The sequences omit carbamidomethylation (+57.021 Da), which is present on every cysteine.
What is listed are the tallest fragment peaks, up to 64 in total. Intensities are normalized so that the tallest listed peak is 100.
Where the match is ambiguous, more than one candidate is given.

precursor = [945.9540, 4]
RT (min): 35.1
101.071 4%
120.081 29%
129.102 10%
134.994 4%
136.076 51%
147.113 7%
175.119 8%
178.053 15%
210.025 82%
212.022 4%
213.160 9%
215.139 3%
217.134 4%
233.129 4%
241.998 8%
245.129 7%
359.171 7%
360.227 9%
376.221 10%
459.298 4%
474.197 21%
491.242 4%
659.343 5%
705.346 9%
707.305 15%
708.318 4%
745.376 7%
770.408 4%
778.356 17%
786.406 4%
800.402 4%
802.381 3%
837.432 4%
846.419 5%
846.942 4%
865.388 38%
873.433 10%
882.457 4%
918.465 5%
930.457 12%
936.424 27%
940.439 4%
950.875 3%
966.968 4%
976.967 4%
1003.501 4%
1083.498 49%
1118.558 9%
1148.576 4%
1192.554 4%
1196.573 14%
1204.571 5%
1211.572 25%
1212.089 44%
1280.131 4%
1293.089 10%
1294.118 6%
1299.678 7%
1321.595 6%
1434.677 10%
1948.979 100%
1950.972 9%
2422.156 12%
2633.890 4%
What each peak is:
ion	m/z
F immonium	120.081
y1-H2O	129.102
Y immonium	136.076
y1	147.113
int(LV)	213.160
int(PF-CO)	217.134
int(PF)	245.129
int(NPF)	359.171
y4	376.221
int(PFND)	474.197
y5	491.242
b6	659.343
y8	778.356
y9	865.388
b17-H2O²⁺	873.433
b17²⁺	882.457
y10	936.424
b9	940.439
y11	1083.498
y12	1196.573
b23²⁺	1211.572
b19	1948.979
b23	2422.156
ID: ADYPLVSGHKGPVLDVDANPFNDYLFASASEDGTAK [90%]
Modifications: none
Molecular formula: C169H250N42O57
Calculated mass: 3779.7955 Da
Precursor error: -2.3 ppm
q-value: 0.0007
Source protein: Coronin (ACA1_260020, L8GFZ9)
Protein positions: 71-106
Measured neutral mass: 3779.787 Da

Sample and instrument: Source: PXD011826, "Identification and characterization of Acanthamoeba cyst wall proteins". This one is from Acanthamoeba castellanii str. Neff. Sample conditions: strain: Neff; material: purified mature cyst walls. The digest was prepared with trypsin.